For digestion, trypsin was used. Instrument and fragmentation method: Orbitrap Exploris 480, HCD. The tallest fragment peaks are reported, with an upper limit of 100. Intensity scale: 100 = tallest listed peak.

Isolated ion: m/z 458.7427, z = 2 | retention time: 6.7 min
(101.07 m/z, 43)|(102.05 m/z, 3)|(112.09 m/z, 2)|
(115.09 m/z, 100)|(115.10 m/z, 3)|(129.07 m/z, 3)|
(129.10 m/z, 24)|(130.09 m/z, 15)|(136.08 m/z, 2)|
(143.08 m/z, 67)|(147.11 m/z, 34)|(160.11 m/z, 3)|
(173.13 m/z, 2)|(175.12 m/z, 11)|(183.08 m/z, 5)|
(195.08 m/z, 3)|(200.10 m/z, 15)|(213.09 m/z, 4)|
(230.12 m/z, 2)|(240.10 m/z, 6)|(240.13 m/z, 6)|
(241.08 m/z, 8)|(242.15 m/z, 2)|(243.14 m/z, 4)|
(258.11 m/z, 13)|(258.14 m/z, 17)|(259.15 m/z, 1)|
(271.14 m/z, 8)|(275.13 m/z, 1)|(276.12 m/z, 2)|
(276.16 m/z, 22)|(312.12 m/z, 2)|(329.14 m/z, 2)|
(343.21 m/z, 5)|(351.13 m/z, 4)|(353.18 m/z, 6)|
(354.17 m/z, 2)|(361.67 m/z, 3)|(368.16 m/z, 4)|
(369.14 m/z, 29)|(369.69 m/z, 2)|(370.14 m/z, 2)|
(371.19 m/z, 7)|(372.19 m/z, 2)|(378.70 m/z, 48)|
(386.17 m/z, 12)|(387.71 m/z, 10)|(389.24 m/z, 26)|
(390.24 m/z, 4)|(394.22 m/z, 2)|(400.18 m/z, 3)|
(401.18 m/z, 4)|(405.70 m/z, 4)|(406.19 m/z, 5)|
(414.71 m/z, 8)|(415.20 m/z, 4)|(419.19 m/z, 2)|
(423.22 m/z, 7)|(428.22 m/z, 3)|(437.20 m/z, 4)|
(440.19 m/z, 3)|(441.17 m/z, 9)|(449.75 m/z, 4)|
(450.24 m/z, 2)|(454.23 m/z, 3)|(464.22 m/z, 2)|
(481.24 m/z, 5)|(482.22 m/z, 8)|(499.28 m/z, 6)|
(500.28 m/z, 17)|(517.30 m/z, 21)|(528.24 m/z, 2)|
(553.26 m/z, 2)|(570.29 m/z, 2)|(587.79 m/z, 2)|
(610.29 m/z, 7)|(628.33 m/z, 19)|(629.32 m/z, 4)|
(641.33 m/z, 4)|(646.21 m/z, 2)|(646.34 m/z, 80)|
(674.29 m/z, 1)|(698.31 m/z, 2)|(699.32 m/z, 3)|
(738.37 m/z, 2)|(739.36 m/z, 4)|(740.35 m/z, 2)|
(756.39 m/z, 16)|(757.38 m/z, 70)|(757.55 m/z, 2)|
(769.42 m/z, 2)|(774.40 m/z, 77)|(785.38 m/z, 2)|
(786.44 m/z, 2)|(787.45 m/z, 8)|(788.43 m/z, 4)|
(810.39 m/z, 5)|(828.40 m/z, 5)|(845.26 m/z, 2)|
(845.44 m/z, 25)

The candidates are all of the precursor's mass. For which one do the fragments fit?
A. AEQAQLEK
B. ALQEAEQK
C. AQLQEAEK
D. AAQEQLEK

Choice D, AAQEQLEK. b and y ion matches: 11 for A, 3 for B, 7 for C and 13 for D.

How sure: 0.99
Peaks accounted for: immonium Q 101.07; immonium E 102.05; a2 115.09; y1-H2O 129.10; y1-NH3 130.09; b2 143.08; y1 147.11; int. AQ 200.10; int. QE-CO 230.12; int. QE-H2O 240.10; int. QL 242.15; int. LE 243.14; int. QE 258.11; y2-H2O 258.14; y4²⁺ 259.15; b3 271.14; y2 276.16; int. AQE 329.14; int. EQL-H2O 353.18; int. EQL 371.19; y6-H2O²⁺ 378.70; int. QEQ 386.17; y6²⁺ 387.71; y3 389.24; y7-NH3²⁺ 414.71; y7²⁺ 423.22; y4-NH3 500.28; y4 517.30; y5-H2O 628.33; y5-NH3 629.32; b6 641.33; y5 646.34; y6-H2O 756.39; y6-NH3 757.38; y6 774.40; y7 845.44